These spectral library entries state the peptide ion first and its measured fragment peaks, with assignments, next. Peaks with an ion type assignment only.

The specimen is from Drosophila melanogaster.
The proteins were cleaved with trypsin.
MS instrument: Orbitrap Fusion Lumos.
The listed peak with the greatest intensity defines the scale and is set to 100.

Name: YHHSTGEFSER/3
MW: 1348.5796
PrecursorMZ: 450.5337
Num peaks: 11
120.079 36 F immonium
136.075 38 Y immonium
175.117 36 y1
187.069 12 internal GE
301.130 19 b2
391.192 100 y3
438.187 24 b3
525.232 24 y9++
538.260 82 y4
667.305 28 y5
724.326 59 y6
Chance of being right: 99%